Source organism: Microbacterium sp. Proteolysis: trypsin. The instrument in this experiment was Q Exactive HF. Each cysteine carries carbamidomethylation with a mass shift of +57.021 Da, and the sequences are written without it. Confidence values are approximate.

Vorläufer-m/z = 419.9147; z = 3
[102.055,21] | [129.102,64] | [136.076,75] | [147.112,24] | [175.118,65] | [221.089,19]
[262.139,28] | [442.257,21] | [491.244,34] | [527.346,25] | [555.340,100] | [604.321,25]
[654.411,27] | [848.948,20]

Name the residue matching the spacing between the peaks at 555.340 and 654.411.
The separation is 99.071, consistent with valine (V) at residue mass 99.068.

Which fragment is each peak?
147.112 is y(1)+ +K, 262.139 is y(2)+ +D, 491.244 is y(5)+ +TGA, 604.321 is y(6)+ +L, 442.257 is b(3)+ +RVW, 555.340 is b(4)+ +L, 654.411 is b(5)+ +V, 129.102 is y(1)-H2O+, 527.346 is a(4)+

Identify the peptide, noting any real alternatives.
RVWLVLTGADK (near certain, 99%)

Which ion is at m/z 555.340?
The signal at m/z 555.340 corresponds to b(4)+, namely the first 4 residues (RVWL), charge 1+.